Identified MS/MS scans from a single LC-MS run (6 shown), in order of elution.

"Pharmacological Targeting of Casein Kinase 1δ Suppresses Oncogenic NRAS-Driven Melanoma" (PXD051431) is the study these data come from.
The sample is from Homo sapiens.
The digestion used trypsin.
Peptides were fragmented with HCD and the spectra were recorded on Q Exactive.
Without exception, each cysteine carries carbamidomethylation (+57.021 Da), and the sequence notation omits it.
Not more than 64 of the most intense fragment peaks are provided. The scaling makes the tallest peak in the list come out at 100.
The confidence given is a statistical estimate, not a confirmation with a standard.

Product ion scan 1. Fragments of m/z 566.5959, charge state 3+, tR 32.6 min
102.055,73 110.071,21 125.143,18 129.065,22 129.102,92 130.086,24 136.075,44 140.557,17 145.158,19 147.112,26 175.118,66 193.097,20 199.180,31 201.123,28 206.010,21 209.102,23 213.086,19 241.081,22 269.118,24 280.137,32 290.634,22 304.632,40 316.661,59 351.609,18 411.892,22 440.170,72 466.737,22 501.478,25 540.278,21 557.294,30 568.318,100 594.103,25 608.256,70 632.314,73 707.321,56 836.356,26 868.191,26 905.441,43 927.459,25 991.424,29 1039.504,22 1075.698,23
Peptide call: AHACPAVEETPM(ox)NVR
Posterior probability: 0.99
Calculated mass: 1696.7661 Da
Order not fixed by the main ion series: A1-H2, E9-T10, P11-V14
What each peak is:
102.055,73(imm E) 110.071,21(imm H) 125.143,18(n/a) 129.065,22(n/a) 129.102,92(n/a) 130.086,24(n/a) 136.075,44(n/a) 140.557,17(n/a) 145.158,19(n/a) 147.112,26(n/a) 175.118,66(y1) 193.097,20(n/a) 199.180,31(n/a) 201.123,28(n/a) 206.010,21(n/a) 209.102,23(b2) 213.086,19(n/a) 241.081,22(n/a) 269.118,24(b5^2) 280.137,32(b3) 290.634,22(n/a) 304.632,40(b6^2) 316.661,59(y5^2) 351.609,18(n/a) 411.892,22(n/a) 440.170,72(b4) 466.737,22(n/a) 501.478,25(n/a) 540.278,21(n/a) 557.294,30(n/a) 568.318,100(y5-64) 594.103,25(n/a) 608.256,70(b6) 632.314,73(y5) 707.321,56(b7) 836.356,26(b8) 868.191,26(n/a) 905.441,43(n/a) 927.459,25(n/a) 991.424,29(n/a) 1039.504,22(n/a) 1075.698,23(n/a)

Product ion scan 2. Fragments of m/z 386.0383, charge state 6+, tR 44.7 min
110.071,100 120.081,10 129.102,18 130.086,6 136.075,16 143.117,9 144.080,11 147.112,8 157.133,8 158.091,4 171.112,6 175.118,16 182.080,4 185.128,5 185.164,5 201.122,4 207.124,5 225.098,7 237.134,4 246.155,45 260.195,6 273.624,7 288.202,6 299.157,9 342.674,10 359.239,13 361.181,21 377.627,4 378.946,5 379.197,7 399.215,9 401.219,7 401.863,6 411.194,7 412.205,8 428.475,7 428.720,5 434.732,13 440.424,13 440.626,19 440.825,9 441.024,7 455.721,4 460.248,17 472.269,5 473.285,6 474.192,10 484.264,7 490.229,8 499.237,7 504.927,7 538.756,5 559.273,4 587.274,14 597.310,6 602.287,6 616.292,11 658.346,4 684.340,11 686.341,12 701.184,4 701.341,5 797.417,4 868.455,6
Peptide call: LDRDSLVHSSPHVALSHVDAR
Posterior probability: 0.99
Calculated mass: 2310.1829 Da
Order not fixed by the main ion series: L1-S5, L6-V7, H8-S10, P11-H12
What each peak is:
110.071,100(imm H) 120.081,10(n/a) 129.102,18(n/a) 130.086,6(n/a) 136.075,16(n/a) 143.117,9(VA-28 internal) 144.080,11(n/a) 147.112,8(n/a) 157.133,8(AL-28 internal) 158.091,4(y1-17) 171.112,6(VA internal) 175.118,16(y1) 182.080,4(n/a) 185.128,5(AL internal) 185.164,5(n/a) 201.122,4(a2) 207.124,5(n/a) 225.098,7(HS internal) 237.134,4(VH internal) 246.155,45(y2) 260.195,6(n/a) 273.624,7(n/a) 288.202,6(n/a) 299.157,9(y5^2) 342.674,10(y6^2) 359.239,13(n/a) 361.181,21(y3) 377.627,4(n/a) 378.946,5(n/a) 379.197,7(n/a) 399.215,9(y7^2) 401.219,7(y11^3) 401.863,6(n/a) 411.194,7(VHSS internal) 412.205,8(n/a) 428.475,7(n/a) 428.720,5(n/a) 434.732,13(y8^2) 440.424,13(n/a) 440.626,19(n/a) 440.825,9(n/a) 441.024,7(n/a) 455.721,4(n/a) 460.248,17(y4) 472.269,5(n/a) 473.285,6(n/a) 474.192,10(DRDS internal) 484.264,7(y9^2) 490.229,8(n/a) 499.237,7(n/a) 504.927,7(y14^3) 538.756,5(n/a) 559.273,4(n/a) 587.274,14(b5) 597.310,6(y5) 602.287,6(n/a) 616.292,11(n/a) 658.346,4(n/a) 684.340,11(y6) 686.341,12(n/a) 701.184,4(n/a) 701.341,5(n/a) 797.417,4(y7) 868.455,6(y8)

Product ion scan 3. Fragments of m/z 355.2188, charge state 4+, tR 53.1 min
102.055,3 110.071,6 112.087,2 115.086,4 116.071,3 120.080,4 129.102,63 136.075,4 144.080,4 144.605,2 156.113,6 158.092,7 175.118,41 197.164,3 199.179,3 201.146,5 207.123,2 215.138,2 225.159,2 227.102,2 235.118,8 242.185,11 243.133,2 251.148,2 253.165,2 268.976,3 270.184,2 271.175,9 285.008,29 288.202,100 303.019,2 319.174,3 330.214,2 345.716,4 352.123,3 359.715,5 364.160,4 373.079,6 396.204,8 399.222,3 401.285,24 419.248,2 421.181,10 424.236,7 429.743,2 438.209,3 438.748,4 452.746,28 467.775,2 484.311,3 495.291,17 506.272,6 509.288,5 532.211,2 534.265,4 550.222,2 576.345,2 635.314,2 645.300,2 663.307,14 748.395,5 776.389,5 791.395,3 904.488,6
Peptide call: LKLEPHEGLLLR
Posterior probability: 0.98
Calculated mass: 1416.8453 Da
Order not fixed by the main ion series: L1-K2, L3-E4
What each peak is:
102.055,3(imm E) 110.071,6(imm H) 112.087,2(imm R-17) 115.086,4(n/a) 116.071,3(n/a) 120.080,4(n/a) 129.102,63(n/a) 136.075,4(n/a) 144.080,4(n/a) 144.605,2(y2^2) 156.113,6(n/a) 158.092,7(y1-17) 175.118,41(y1) 197.164,3(n/a) 199.179,3(n/a) 201.146,5(y3^2) 207.123,2(PH-28 internal) 215.138,2(LE-28 internal) 225.159,2(b2-17) 227.102,2(EP internal) 235.118,8(PH internal) 242.185,11(b2) 243.133,2(LE internal) 251.148,2(n/a) 253.165,2(n/a) 268.976,3(n/a) 270.184,2(n/a) 271.175,9(y2-17) 285.008,29(n/a) 288.202,100(y2) 303.019,2(n/a) 319.174,3(n/a) 330.214,2(n/a) 345.716,4(n/a) 352.123,3(n/a) 359.715,5(b6^2) 364.160,4(EPH internal) 373.079,6(n/a) 396.204,8(n/a) 399.222,3(n/a) 401.285,24(y3) 419.248,2(y7^2) 421.181,10(PHEG internal) 424.236,7(b7^2) 429.743,2(n/a) 438.209,3(n/a) 438.748,4(n/a) 452.746,28(b8^2) 467.775,2(y8^2) 484.311,3(b4) 495.291,17(n/a) 506.272,6(n/a) 509.288,5(b9^2) 532.211,2(n/a) 534.265,4(PHEGL internal) 550.222,2(n/a) 576.345,2(n/a) 635.314,2(n/a) 645.300,2(n/a) 663.307,14(n/a) 748.395,5(n/a) 776.389,5(n/a) 791.395,3(n/a) 904.488,6(b8)

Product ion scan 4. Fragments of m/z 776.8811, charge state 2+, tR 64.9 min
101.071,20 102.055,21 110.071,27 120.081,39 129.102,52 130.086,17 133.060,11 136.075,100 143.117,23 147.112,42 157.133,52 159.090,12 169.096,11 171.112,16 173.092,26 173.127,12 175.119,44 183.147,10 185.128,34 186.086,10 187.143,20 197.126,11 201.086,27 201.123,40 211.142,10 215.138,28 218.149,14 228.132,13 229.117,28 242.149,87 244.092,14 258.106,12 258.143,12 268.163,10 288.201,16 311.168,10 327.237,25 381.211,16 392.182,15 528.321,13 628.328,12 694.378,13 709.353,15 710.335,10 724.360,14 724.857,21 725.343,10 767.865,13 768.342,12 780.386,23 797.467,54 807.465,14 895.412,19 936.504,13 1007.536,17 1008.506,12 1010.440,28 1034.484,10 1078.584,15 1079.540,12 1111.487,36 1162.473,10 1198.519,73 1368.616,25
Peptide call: ALGLSTDDAYEELR
Posterior probability: 0.99
Calculated mass: 1551.7417 Da
Order not fixed by the main ion series: A1-L2, Y10-E12
What each peak is:
101.071,20(n/a) 102.055,21(imm E) 110.071,27(n/a) 120.081,39(n/a) 129.102,52(n/a) 130.086,17(n/a) 133.060,11(n/a) 136.075,100(imm Y) 143.117,23(n/a) 147.112,42(n/a) 157.133,52(a2) 159.090,12(n/a) 169.096,11(n/a) 171.112,16(n/a) 173.092,26(n/a) 173.127,12(n/a) 175.119,44(y1) 183.147,10(n/a) 185.128,34(b2) 186.086,10(n/a) 187.143,20(n/a) 197.126,11(n/a) 201.086,27(n/a) 201.123,40(n/a) 211.142,10(n/a) 215.138,28(n/a) 218.149,14(n/a) 228.132,13(n/a) 229.117,28(n/a) 242.149,87(b3) 244.092,14(n/a) 258.106,12(n/a) 258.143,12(GLS internal) 268.163,10(n/a) 288.201,16(y2) 311.168,10(n/a) 327.237,25(n/a) 381.211,16(n/a) 392.182,15(n/a) 528.321,13(n/a) 628.328,12(n/a) 694.378,13(n/a) 709.353,15(y5) 710.335,10(n/a) 724.360,14(n/a) 724.857,21(n/a) 725.343,10(n/a) 767.865,13(parent-18^2) 768.342,12(n/a) 780.386,23(y6) 797.467,54(n/a) 807.465,14(n/a) 895.412,19(y7) 936.504,13(n/a) 1007.536,17(n/a) 1008.506,12(n/a) 1010.440,28(y8) 1034.484,10(n/a) 1078.584,15(n/a) 1079.540,12(n/a) 1111.487,36(y9) 1162.473,10(n/a) 1198.519,73(y10) 1368.616,25(y12)

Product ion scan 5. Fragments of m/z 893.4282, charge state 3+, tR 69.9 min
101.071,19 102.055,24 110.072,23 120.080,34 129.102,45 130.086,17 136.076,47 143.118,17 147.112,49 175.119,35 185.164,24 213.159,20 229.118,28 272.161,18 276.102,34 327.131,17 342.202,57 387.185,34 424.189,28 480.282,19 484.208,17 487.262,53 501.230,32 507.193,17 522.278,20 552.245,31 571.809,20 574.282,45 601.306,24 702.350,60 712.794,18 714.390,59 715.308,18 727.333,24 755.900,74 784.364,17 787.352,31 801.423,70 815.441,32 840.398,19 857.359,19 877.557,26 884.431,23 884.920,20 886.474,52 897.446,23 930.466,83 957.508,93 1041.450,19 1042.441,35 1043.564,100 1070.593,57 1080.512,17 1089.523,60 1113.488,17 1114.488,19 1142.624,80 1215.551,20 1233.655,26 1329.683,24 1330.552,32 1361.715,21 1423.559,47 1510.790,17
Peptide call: TGIDNPM(ox)FDTEEGIVLESPHYAVK
Posterior probability: 0.90
Calculated mass: 2677.2581 Da
Order not fixed by the main ion series: T1-I3, P6-G13, P19-H20, Y21-V23
What each peak is:
101.071,19(n/a) 102.055,24(imm E) 110.072,23(imm H) 120.080,34(imm F) 129.102,45(y1-18) 130.086,17(y1-17) 136.076,47(imm Y) 143.118,17(n/a) 147.112,49(y1) 175.119,35(n/a) 185.164,24(n/a) 213.159,20(n/a) 229.118,28(n/a) 272.161,18(b3) 276.102,34(n/a) 327.131,17(DNP internal) 342.202,57(VLE internal) 387.185,34(b4) 424.189,28(n/a) 480.282,19(y4) 484.208,17(b5-17) 487.262,53(n/a) 501.230,32(b5) 507.193,17(PM(ox)FD internal) 522.278,20(y9^2) 552.245,31(n/a) 571.809,20(y10^2) 574.282,45(n/a) 601.306,24(n/a) 702.350,60(n/a) 712.794,18(n/a) 714.390,59(y6) 715.308,18(n/a) 727.333,24(n/a) 755.900,74(n/a) 784.364,17(n/a) 787.352,31(n/a) 801.423,70(y7) 815.441,32(n/a) 840.398,19(n/a) 857.359,19(n/a) 877.557,26(n/a) 884.431,23(n/a) 884.920,20(n/a) 886.474,52(n/a) 897.446,23(n/a) 930.466,83(y8) 957.508,93(n/a) 1041.450,19(n/a) 1042.441,35(n/a) 1043.564,100(y9) 1070.593,57(n/a) 1080.512,17(y19-18^2) 1089.523,60(y19^2) 1113.488,17(n/a) 1114.488,19(n/a) 1142.624,80(y10) 1215.551,20(n/a) 1233.655,26(n/a) 1329.683,24(n/a) 1330.552,32(n/a) 1361.715,21(n/a) 1423.559,47(b13) 1510.790,17(n/a)
Looks chimeric with: YIM(ox)QYIAAITNPSQR/2 at m/z 892.96, with 175.12 is y1 | 424.19 is b3 | 487.26 is y4 | 552.25 is b4 | 601.31 is y5 | 702.35 is y6 | 715.31 is b5 | 886.47 is y8 | 957.51 is y9 | 1070.59 is y10 | 1233.66 is y11 | 1361.72 is y12

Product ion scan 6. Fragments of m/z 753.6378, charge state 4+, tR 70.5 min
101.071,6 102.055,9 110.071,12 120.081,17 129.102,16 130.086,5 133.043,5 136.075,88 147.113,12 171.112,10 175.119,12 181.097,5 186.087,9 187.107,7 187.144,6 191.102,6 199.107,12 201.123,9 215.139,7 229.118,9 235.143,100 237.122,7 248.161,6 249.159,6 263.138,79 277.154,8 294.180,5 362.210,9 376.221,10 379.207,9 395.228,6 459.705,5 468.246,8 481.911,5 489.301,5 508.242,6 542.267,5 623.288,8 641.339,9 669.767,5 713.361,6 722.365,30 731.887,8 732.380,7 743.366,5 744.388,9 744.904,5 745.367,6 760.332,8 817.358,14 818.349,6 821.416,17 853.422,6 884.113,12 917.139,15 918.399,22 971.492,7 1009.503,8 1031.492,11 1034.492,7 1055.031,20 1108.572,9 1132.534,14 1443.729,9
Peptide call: VYVYLQHPAGIEPTPTLTLTGHDEFGR
Posterior probability: 0.99
Calculated mass: 3010.5189 Da
Order not fixed by the main ion series: Y4-H7, P8-E12, P13-T14, P15-L17, D23-E24, F25-G26
What each peak is:
101.071,6(imm Q) 102.055,9(imm E) 110.071,12(imm H) 120.081,17(imm F) 129.102,16(n/a) 130.086,5(n/a) 133.043,5(n/a) 136.075,88(imm Y) 147.113,12(n/a) 171.112,10(GI internal) 175.119,12(y1) 181.097,5(PT-18 internal) 186.087,9(n/a) 187.107,7(n/a) 187.144,6(TL-28 internal) 191.102,6(n/a) 199.107,12(PT internal) 201.123,9(n/a) 215.139,7(TL internal) 229.118,9(n/a) 235.143,100(a2) 237.122,7(n/a) 248.161,6(n/a) 249.159,6(YL-28 internal) 263.138,79(b2) 277.154,8(YL internal) 294.180,5(n/a) 362.210,9(b3) 376.221,10(VYL internal) 379.207,9(y3) 395.228,6(n/a) 459.705,5(y8^2) 468.246,8(PAGIE internal) 481.911,5(y13^3) 489.301,5(n/a) 508.242,6(n/a) 542.267,5(YLQH internal) 623.288,8(y5) 641.339,9(n/a) 669.767,5(n/a) 713.361,6(y13-18^2) 722.365,30(y13^2) 731.887,8(n/a) 732.380,7(n/a) 743.366,5(n/a) 744.388,9(n/a) 744.904,5(n/a) 745.367,6(n/a) 760.332,8(y6) 817.358,14(y7) 818.349,6(n/a) 821.416,17(y15^2) 853.422,6(n/a) 884.113,12(y24^3) 917.139,15(y25^3) 918.399,22(y8) 971.492,7(y26^3) 1009.503,8(n/a) 1031.492,11(y9) 1034.492,7(n/a) 1055.031,20(y20^2) 1108.572,9(n/a) 1132.534,14(y10) 1443.729,9(y13)